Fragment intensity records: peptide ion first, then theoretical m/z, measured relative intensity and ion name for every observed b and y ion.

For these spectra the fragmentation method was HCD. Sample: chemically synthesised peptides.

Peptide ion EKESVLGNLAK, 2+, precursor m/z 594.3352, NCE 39
147.113 64 y1
218.150 80 y2
258.145 34 b2
287.148 2 b5^2
331.234 42 y3
387.187 44 b3
401.245 4 y8^2
445.277 26 y4
474.219 6 b4
502.298 100 y5
529.814 6 y10^2
573.288 4 b5
615.382 92 y6
686.372 4 b6
714.451 24 y7
801.483 56 y8
857.436 6 b8
930.525 46 y9

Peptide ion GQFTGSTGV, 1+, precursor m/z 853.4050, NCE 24
175.108 1 y2
186.087 13 b2
276.155 8 y3
333.156 18 b3
363.187 7 y4
420.209 26 y5
434.203 47 b4
491.225 43 b5
521.257 100 y6
578.257 68 b6
668.325 90 y7
679.305 81 b7
736.326 32 b8
796.384 1 y8

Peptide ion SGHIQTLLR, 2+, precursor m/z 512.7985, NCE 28
175.119 12 y1
282.120 64 b3
288.203 5 y2
395.204 23 b4
401.287 4 y3
440.772 100 y7^2
469.283 14 y8^2
502.335 21 y4
523.262 8 b5
624.310 3 b6
630.393 75 y5
737.394 3 b7
743.477 67 y6
850.478 4 b8
880.536 2 y7

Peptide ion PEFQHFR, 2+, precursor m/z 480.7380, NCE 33
175.119 23 y1
227.103 47 b2
322.187 19 y2
367.690 10 y5^2
374.171 8 b3
432.212 6 y6^2
459.246 32 y3
502.230 4 b4
587.305 30 y4
639.289 3 b5
734.373 100 y5
786.357 2 b6
863.416 75 y6

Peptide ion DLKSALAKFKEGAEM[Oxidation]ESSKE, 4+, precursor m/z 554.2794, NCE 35
148.060 100 y1
229.118 15 b2
258.145 4 b5^2
276.155 24 y2
357.213 6 b3
363.187 21 y3
363.652 14 y6^2
414.253 1 b8^2
428.174 1 y7^2
444.245 7 b4
450.219 39 y4
453.926 3 b13^3
487.787 3 b9^2
496.940 10 b14^3
505.905 3 y13^3
515.282 23 b5
545.952 8 b15^3
567.278 3 y15^3
579.262 25 y5
588.966 7 b16^3
616.356 3 b11^2
617.977 3 b17^3
619.968 13 y17^3
620.772 4 y11^2
628.366 11 b6
644.867 1 b12^2
662.666 17 y18^3
680.385 4 b13^2
694.306 10 y12^2
699.404 8 b7
726.297 7 y6
744.906 7 b14^2
758.353 4 y13^2
793.872 3 y14^2
818.424 4 b15^2
929.449 3 y17^2
983.399 1 y9

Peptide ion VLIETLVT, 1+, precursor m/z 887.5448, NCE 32
213.160 100 b2
219.134 12 y2
326.244 53 b3
455.286 27 b4
556.334 80 b5
669.418 22 b6
768.487 2 b7

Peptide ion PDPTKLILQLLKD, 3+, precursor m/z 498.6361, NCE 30
134.045 9 y1
213.087 92 b2
262.140 54 y2
326.687 13 b6^2
375.224 24 y3
383.229 11 b7^2
488.308 14 y4
503.800 7 b9^2
539.282 9 b5
542.360 10 y9^2
592.884 11 y10^2
616.366 19 y5
641.411 100 y11^2
652.366 9 b6
698.924 19 y12^2
729.451 40 y6
765.451 6 b7
842.535 26 y7
955.619 15 y8
1006.593 5 b9
1083.714 8 y9

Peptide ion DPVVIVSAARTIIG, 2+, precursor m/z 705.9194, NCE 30
189.123 11 y2
213.087 49 b2
312.155 100 b3
411.224 84 b4
524.308 33 b5
555.319 10 b11^2
559.356 4 y5
623.376 12 b6
630.393 12 y6
701.430 15 y7
788.462 58 y8
887.531 65 y9
1000.615 72 y10
1099.683 33 y11
1109.631 8 b11
1198.752 4 y12
1222.715 14 b12

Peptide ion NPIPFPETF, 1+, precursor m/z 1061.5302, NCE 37
166.086 29 y1
212.103 54 b2
267.134 65 y2
325.187 78 b3
396.177 8 y3
422.240 11 b4
493.229 100 y4
640.298 17 y5
737.350 6 y6

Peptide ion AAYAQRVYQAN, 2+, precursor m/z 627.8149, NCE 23
133.061 49 y1
143.081 13 b2
204.098 77 y2
306.145 34 b3
332.156 35 y3
377.182 15 b4
462.240 10 b8^2
495.220 28 y4
505.241 13 b5
526.270 100 b9^2
556.778 23 y9^2
561.788 71 b10^2
594.288 13 y5
661.342 21 b6
750.389 16 y6
760.410 47 b7
878.448 22 y7
923.473 50 b8
949.485 23 y8
1051.532 74 b9
1112.548 10 y9
1122.569 25 b10